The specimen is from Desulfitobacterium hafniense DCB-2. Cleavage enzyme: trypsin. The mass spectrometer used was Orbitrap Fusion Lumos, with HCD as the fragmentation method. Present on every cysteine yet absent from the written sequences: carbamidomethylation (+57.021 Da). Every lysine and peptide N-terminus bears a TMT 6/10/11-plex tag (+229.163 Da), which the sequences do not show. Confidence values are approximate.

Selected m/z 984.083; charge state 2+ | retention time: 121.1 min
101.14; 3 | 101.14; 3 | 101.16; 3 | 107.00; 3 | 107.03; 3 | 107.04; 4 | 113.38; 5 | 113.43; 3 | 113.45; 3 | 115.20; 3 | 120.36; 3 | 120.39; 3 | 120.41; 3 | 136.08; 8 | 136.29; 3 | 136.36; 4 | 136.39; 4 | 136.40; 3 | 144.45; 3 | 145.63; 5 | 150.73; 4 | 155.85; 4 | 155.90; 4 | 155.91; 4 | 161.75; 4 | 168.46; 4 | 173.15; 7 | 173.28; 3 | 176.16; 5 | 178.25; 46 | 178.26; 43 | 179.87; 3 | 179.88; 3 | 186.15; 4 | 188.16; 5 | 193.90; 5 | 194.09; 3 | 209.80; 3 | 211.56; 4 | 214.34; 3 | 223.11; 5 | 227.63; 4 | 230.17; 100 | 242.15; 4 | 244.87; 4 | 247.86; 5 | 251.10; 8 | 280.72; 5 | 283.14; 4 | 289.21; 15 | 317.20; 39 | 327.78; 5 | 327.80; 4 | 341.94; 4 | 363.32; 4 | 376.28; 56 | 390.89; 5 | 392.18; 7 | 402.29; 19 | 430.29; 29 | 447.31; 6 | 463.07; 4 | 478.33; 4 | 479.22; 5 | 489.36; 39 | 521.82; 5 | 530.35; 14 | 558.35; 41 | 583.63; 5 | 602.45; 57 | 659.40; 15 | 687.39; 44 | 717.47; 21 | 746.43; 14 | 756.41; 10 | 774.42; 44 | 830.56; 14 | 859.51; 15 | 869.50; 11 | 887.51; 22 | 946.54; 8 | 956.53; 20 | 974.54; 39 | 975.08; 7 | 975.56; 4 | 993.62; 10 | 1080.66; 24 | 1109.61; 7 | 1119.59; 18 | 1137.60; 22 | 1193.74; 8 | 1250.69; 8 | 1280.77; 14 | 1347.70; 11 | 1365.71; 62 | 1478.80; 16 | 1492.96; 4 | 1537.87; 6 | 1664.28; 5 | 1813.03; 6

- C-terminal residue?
  Lysine (K)

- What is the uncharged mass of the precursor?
  That works out to 1966.151 Da: (m/z − 1.00728) × 2.

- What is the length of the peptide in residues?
  The peptide is 13 residues long.

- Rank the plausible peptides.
  SLQESLSYLDLLK
Posterior probability: 0.99
Lower-ranked matches: none

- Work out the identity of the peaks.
  y1 +K (376.28), y2 +L (489.36), y3 +L (602.45), y4 +D (717.47), y5 +L (830.56), y6 +Y (993.62), y7 +S (1080.66), y8 +L (1193.74), y9 +S (1280.77), y11 +QE (1537.87), b1 +S (317.20), b2 +L (430.29), b3 +Q (558.35), b4 +E (687.39), b5 +S (774.42), b6 +L (887.51), b7 +S (974.54), b8 +Y (1137.60), b9 +L (1250.69), b10 +D (1365.71), b11 +L (1478.80), b5-H2O (756.41), b6-H2O (869.50), b7-H2O (956.53), b8-H2O (1119.59), b10-H2O (1347.70), a1 (289.21), a2 (402.29), a3 (530.35), a4 (659.40), a5 (746.43), a6 (859.51), a7 (946.54), a8 (1109.61), precursor-H2O^2 (975.08), precursor-NH3^2 (975.56), internal-SY-CO (223.11), internal-LQ (242.15), internal-SY (251.10), internal-YLD (392.18), internal-SYLD (479.22), imm Y (136.08), cleaved tag (230.17)